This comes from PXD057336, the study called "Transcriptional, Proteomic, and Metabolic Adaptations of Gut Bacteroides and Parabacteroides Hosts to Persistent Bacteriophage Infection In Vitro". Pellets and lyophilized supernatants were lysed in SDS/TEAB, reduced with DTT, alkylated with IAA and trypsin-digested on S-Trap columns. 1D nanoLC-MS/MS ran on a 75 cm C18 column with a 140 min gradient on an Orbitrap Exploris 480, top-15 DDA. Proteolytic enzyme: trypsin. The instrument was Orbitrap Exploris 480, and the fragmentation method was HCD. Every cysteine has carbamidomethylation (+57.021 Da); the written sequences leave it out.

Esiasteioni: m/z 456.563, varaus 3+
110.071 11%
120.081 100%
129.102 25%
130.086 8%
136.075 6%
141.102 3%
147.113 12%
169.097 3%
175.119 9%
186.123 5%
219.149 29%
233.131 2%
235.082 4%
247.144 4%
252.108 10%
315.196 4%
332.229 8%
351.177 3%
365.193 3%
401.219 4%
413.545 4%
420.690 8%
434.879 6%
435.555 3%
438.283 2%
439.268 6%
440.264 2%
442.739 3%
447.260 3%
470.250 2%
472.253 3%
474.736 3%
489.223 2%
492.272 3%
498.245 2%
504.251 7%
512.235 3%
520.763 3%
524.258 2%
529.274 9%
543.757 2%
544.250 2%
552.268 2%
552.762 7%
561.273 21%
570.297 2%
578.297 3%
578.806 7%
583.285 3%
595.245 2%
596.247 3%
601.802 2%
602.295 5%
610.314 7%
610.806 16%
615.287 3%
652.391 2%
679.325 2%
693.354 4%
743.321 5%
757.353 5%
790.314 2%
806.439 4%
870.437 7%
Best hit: FVNHLM(+15.99)YDGKK
Confidence: 99%
Matched intensity: 73%
Precursor neutral mass: 1366.667 Da
Order not fixed by the main ion series: Y7-D8, G9-K10
Explained peaks:
110.071: imm(H)
120.081: imm(F)
129.102: y1-H2O+
130.086: y1-NH3+
136.075: imm(Y)
147.113: y1+
186.123: int GK
219.149: a2+
247.144: b2+
252.108: int NH
332.229: y3+
351.177: int VNH
365.193: int NHL
470.250: a4+
472.253: y8-CH4SO++
498.245: b4+
504.251: y8++
529.274: y9-CH4SO++
552.268: y9-H2O++
552.762: y9-NH3++
561.273: y9++
578.806: y10-CH4SO++
601.802: y10-H2O++
610.314: y5+
610.806: y10++
693.354: y6-CH4SO+
757.353: y6+
806.439: y7-CH4SO+
870.437: y7+